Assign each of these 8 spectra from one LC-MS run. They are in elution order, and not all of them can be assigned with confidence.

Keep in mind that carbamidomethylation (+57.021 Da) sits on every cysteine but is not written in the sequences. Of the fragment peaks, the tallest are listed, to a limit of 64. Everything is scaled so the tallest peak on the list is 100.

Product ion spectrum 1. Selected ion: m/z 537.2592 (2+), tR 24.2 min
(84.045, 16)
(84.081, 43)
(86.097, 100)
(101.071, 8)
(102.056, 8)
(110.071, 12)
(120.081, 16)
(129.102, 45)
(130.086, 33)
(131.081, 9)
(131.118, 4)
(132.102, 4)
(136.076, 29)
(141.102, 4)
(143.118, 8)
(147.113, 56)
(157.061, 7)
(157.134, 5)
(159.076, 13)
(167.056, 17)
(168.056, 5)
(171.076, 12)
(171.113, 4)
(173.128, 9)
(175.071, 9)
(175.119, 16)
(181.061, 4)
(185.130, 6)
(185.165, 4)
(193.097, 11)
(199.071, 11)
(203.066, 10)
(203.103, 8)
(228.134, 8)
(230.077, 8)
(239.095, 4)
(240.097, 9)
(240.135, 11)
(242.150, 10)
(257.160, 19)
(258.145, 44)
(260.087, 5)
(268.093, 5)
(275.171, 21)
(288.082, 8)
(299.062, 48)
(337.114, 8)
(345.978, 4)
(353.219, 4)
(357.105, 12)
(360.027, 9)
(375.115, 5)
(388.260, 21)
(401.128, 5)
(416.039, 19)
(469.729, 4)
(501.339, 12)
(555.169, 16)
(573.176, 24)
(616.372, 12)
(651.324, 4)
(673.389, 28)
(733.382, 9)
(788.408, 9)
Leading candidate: (-17.03)-QSSDGDILQK
Confidence: 0.99
Alternatives: none found
Precursor error: +0.2 ppm
Species: Caulobacter vibrioides
Explained peaks: 86.097 -> imm L/I, 147.113 -> y1, 129.102 -> y1-H2O, 258.145 -> y2-NH3, 84.081 -> imm K-NH3, 130.086 -> y1-NH3, 673.389 -> y6, 573.176 -> b6, 388.260 -> y3, 275.171 -> y2, 257.160 -> y2-H2O, 555.169 -> b6-H2O, 84.045 -> a1, 616.372 -> y5, 501.339 -> y4, 171.076 -> a2, 199.071 -> b2, 242.150 -> LQ internal, 203.066 -> SD internal, 788.408 -> y7, 175.071 -> SS internal, 101.071 -> imm Q, 288.082 -> DGD internal, 157.061 -> SS-H2O internal, 401.128 -> b4, 375.115 -> SDGD internal, 260.087 -> SDG internal, 268.093 -> b3-H2O, 181.061 -> b2-H2O

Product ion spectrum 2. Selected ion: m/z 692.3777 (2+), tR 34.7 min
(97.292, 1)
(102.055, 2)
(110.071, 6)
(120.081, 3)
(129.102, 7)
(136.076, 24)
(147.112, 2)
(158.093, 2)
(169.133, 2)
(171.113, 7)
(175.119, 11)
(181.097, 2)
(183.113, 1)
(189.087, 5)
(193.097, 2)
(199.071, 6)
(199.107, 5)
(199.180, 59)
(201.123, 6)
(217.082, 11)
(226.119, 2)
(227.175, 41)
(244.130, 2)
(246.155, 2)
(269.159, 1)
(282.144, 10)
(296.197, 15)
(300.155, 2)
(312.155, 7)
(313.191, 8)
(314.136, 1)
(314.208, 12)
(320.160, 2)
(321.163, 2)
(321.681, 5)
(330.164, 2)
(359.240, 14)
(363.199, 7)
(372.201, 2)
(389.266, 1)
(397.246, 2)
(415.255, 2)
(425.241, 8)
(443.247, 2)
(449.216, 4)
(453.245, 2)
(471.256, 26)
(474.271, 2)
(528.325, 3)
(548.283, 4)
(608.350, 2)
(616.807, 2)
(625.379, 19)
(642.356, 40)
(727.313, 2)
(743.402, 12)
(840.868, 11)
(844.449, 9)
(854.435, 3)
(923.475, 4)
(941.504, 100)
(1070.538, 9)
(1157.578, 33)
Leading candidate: LLSEPTTPADLAR
Confidence: 0.99
Alternatives: none found
Precursor error: +0.2 ppm
Species: Caulobacter vibrioides
Explained peaks: 941.504 -> y9, 199.180 -> a2, 227.175 -> b2, 642.356 -> y6, 1157.578 -> y11, 471.256 -> y9++, 296.197 -> b3-H2O, 359.240 -> y3, 314.208 -> b3, 743.402 -> y7, 175.119 -> y1, 217.082 -> SE internal, 282.144 -> PTT-H2O internal, 844.449 -> y8, 1070.538 -> y10, 425.241 -> b4-H2O, 363.199 -> y7-H2O++, 312.155 -> LSE-H2O internal, 171.113 -> PT-CO internal, 201.123 -> LS internal, 199.071 -> SE-H2O internal, 199.107 -> PT internal, 189.087 -> SE-CO internal, 321.681 -> y6++, 415.255 -> a4, 181.097 -> PT-H2O internal, 246.155 -> y2, 372.201 -> y7++, 158.093 -> y1-NH3, 443.247 -> b4, 300.155 -> PTT internal, 330.164 -> LSE internal, 102.055 -> imm E, 474.271 -> y4, 183.113 -> LS-H2O internal, 314.136 -> SEP internal

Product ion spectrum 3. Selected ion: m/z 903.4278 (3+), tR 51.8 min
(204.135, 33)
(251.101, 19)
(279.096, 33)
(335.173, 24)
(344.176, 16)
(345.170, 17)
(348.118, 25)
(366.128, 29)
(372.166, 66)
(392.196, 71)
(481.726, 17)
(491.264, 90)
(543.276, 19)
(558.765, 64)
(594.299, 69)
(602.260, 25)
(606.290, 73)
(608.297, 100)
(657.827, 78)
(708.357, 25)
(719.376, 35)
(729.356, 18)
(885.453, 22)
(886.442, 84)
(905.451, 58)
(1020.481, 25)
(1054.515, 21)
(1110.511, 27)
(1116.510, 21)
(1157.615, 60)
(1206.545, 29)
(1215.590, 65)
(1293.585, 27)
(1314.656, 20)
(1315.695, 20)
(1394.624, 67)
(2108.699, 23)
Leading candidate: YDSVHGRFPGVVTSGEDWIDVGMGK
Confidence: 0.99
Alternatives: none found
Precursor error: -3.1 ppm
Species: Caulobacter vibrioides
Explained peaks: 608.297 -> b11++, 491.264 -> y5, 657.827 -> b12++, 606.290 -> y6, 392.196 -> y4, 1394.624 -> y13, 1215.590 -> b11, 558.765 -> b10++, 905.451 -> y8, 719.376 -> y7, 279.096 -> b2, 204.135 -> y2, 366.128 -> b3, 1206.545 -> y11, 1293.585 -> y12, 1020.481 -> y9, 602.260 -> b5, 348.118 -> b3-H2O, 708.357 -> b13++, 335.173 -> y3, 1116.510 -> b10, 1314.656 -> b12, 251.101 -> a2, 481.726 -> b8++

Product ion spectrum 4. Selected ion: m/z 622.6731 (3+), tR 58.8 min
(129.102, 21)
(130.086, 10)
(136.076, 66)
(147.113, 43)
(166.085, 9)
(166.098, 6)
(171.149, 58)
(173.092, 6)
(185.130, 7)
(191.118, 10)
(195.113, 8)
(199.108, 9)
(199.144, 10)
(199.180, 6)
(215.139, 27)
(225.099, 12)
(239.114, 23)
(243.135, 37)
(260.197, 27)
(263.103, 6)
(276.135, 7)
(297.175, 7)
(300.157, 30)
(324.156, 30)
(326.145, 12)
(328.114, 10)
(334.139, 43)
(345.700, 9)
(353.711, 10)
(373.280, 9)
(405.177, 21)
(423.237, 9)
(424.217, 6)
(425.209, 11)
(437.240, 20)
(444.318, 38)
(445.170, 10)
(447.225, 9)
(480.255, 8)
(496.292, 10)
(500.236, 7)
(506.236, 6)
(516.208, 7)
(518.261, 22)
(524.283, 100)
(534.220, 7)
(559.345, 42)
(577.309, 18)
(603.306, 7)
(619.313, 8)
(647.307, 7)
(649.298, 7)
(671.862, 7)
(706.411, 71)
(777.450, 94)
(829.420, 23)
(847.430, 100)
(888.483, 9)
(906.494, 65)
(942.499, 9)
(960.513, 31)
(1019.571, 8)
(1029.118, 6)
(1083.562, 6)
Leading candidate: VVSHTPPELEAFDALIK
Confidence: 0.99
Alternatives: none found
Precursor error: +2.1 ppm
Species: Caulobacter vibrioides
Explained peaks: 524.283 -> b5, 847.430 -> b8, 777.450 -> y7, 706.411 -> y6, 906.494 -> y8, 171.149 -> a2, 147.113 -> y1, 334.139 -> AFD internal, 559.345 -> y5, 444.318 -> y4, 243.135 -> EL internal, 960.513 -> b9, 300.157 -> DAL internal, 324.156 -> PPE internal, 215.139 -> EL-CO internal, 260.197 -> y2, 239.114 -> HT internal, 829.420 -> b8-H2O, 405.177 -> AFDA internal, 129.102 -> y1-H2O, 437.240 -> PPEL internal, 225.099 -> SH internal, 326.145 -> SHT internal, 496.292 -> a5, 130.086 -> y1-NH3, 199.144 -> b2, 353.711 -> y6++, 373.280 -> y3, 423.237 -> b4, 199.108 -> TP internal, 888.483 -> y8-H2O, 942.499 -> b9-H2O, 447.225 -> FDAL internal, 195.113 -> PP internal, 1019.571 -> y9, 671.862 -> y12++, 185.130 -> AL internal, 424.217 -> b8++, 263.103 -> FD internal

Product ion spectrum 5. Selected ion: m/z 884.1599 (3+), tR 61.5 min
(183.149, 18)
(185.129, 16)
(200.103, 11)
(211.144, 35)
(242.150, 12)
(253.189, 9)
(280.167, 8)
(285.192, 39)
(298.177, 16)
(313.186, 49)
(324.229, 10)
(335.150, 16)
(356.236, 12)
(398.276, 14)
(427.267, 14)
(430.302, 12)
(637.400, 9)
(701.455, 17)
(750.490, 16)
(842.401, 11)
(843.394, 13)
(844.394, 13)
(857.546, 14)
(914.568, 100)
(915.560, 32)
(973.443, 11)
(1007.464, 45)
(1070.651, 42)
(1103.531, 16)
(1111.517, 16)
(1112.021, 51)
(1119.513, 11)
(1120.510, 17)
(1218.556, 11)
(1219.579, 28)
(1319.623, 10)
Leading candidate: LGKQPLLSLGAEDEEGVGGVSALALVK
Confidence: 0.90
Alternatives: none found
Precursor error: -0.4 ppm
Species: Caulobacter vibrioides
Explained peaks: 914.568 -> y10, 313.186 -> VGGV internal, 1070.651 -> y12, 701.455 -> y7, 750.490 -> b7, 427.267 -> b4, 857.546 -> y9, 242.150 -> LGA internal, 430.302 -> y4, 324.229 -> PLL internal, 637.400 -> b6

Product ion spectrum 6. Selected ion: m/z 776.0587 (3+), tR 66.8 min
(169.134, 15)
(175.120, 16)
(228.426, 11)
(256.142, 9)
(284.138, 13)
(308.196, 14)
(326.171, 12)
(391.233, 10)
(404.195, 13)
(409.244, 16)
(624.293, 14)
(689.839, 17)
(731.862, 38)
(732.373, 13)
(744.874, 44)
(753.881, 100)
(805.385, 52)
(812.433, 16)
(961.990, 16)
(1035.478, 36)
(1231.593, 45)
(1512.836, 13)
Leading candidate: FAGGAPPITPWPVETPLSMSDR
Confidence: 0.90
Alternatives: none found
Precursor error: +3.4 ppm
Species: Caulobacter vibrioides
Explained peaks: 805.385 -> y7, 1231.593 -> y11, 1035.478 -> y9, 409.244 -> PPIT internal, 812.433 -> b9, 961.990 -> y17++, 175.120 -> y1, 308.196 -> PPI internal, 404.195 -> b5, 326.171 -> PVE internal

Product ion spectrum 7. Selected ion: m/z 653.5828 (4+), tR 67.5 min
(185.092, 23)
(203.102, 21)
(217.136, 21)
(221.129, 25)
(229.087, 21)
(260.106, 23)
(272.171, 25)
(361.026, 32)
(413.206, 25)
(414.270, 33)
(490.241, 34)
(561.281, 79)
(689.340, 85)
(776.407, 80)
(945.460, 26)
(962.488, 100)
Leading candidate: TTVTFEIKPSDLWMWNLDMKR
Confidence: 0.60
Alternatives: none found
Explained peaks: 962.488 -> y7, 776.407 -> y6, 945.460 -> y7-NH3, 413.206 -> PSDL internal, 185.092 -> b2-H2O, 203.102 -> b2

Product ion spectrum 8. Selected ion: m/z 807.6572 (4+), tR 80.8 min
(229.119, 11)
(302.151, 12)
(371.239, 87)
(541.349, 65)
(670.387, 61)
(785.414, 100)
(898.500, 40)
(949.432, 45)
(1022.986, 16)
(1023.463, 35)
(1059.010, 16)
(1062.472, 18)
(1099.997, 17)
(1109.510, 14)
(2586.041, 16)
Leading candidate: DAFEKGEGIDWGAAEHLAFATLLDEGIPVR
Confidence: 0.90
Alternatives: none found
Precursor error: +1.9 ppm
Species: Caulobacter vibrioides
Explained peaks: 785.414 -> y7, 371.239 -> y3, 541.349 -> y5, 670.387 -> y6, 949.432 -> b18++, 898.500 -> y8, 1062.472 -> b10, 229.119 -> ID internal

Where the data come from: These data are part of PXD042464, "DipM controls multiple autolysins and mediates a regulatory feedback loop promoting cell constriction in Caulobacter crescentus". Organism: Caulobacter vibrioides. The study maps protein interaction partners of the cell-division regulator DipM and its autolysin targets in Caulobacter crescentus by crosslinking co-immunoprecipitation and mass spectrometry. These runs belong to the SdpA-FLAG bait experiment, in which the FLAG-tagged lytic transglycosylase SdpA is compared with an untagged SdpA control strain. Experimental condition: strain: NA1000 derivative; material: cells; extract: anti-FLAG co-immunoprecipitation after formaldehyde crosslinking. enzyme=trypsin. The spectra come from Q Exactive Plus, and fragmentation was by HCD.